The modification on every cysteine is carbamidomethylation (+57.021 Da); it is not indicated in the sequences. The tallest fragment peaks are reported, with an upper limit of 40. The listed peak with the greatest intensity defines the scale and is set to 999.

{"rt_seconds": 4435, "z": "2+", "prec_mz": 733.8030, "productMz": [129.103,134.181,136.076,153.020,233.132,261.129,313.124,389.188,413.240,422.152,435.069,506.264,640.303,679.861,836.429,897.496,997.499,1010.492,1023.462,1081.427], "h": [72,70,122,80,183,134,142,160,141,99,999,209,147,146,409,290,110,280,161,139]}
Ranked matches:
1) KFM(ox)EDGLEGMM(ox)F | 45%
2) KFMEDGLEGM(ox)M(ox)F | 10%
3) other | 45%
Positional isomers that this scan does not fully resolve.
Fragment assignments (first sequence):
- 1023.462: b9
- 313.124: y2

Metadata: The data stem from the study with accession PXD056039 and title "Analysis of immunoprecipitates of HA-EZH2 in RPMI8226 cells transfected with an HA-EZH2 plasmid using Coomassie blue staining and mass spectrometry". Source species: Homo sapiens. Digestion: trypsin. Instrument: LTQ Orbitrap (fragmentation by HCD).